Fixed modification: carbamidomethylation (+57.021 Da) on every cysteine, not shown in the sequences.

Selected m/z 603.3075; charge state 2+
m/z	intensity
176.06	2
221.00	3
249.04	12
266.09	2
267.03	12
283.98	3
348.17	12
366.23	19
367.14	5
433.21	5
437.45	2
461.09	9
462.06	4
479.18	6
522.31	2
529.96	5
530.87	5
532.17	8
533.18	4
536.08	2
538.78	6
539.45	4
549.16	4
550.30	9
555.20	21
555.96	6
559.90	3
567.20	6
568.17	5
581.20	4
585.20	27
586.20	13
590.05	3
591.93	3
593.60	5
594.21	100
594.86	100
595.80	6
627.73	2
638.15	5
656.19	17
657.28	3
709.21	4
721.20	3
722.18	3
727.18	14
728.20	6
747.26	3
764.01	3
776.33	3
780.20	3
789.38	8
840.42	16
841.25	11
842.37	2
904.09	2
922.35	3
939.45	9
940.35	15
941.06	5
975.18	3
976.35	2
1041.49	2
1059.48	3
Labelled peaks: 283.98 is y2 +HK, 656.19 is y5 +GWE, 727.18 is y6 +A, 840.42 is y7 +I, 939.45 is y8 +V, 267.03 is b2 +EH, 366.23 is b3 +V, 479.18 is b4 +I, 550.30 is b5 +A, 266.09 is y2-H2O, 581.20 is y4-H2O, 638.15 is y5-H2O, 709.21 is y6-H2O, 249.04 is b2-H2O, 348.17 is b3-H2O, 461.09 is b4-H2O, 532.17 is b5-H2O, 1041.49 is b9-H2O, 594.21 is parent-H2O++, 367.14 is b3 M+1, 462.06 is b4-H2O M+1, 533.18 is b5-H2O M+1, 657.28 is y5 M+1, 728.20 is y6 M+1, 841.25 is y7 M+1
Possible sequences:
1) EHVIAGWEHK - secure
Modified residues: none
Elemental formula: C55H80N16O15
Calculated mass: 1204.5989 Da
Precursor mass error: +1.3 ppm
Intensity explained: 50%
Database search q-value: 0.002
Neutral mass: 1204.600 Da

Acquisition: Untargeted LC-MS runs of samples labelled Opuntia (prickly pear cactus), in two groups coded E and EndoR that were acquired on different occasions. The digest was prepared with trypsin. Fragmented using CID. Expect fragment mass errors of up to 0.5 m/z.